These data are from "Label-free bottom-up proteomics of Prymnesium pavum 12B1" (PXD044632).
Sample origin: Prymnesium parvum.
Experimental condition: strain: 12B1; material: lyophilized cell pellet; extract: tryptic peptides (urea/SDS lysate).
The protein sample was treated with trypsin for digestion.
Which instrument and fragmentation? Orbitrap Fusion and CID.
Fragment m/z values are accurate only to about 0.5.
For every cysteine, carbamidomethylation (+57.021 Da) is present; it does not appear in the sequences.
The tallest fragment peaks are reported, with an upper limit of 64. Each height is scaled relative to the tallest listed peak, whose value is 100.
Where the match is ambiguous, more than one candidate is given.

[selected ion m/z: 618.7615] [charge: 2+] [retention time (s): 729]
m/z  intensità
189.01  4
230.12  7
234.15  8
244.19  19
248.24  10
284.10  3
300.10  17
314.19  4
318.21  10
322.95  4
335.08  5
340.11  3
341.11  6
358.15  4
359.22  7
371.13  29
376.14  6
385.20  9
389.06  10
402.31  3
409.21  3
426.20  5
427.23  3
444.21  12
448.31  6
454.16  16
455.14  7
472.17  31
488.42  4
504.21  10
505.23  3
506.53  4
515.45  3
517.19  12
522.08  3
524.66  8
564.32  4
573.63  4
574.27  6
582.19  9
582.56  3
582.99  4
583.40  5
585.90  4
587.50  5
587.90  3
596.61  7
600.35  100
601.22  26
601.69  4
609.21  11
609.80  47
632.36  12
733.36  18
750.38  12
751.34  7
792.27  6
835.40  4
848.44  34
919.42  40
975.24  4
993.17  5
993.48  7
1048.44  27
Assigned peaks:
parent-H2O²⁺ 609.80
y9 919.42
y8 848.44
b4-H2O 371.13
y10 1048.44
y2 244.19
y7 733.36
b3-H2O 300.10
y6 632.36
y5 517.19
b4 389.06
b3 318.21
b5 504.21
y4-NH3 385.20
y10²⁺ 524.66
b10 993.48
b2 189.01
b8 835.40
y4 402.31
b5 isotope 505.23
Ranked matches: {"TSEADTDDSAPK": 0.99}
Modifications: none | Error: -5.6 ppm | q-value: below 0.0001 | From protein: Nucleolar protein 56 (AB1Y20_023703, A0AB34JFG4) | Location: 507-518 | Species: Prymnesium parvum | Measured neutral mass: 1235.508 Da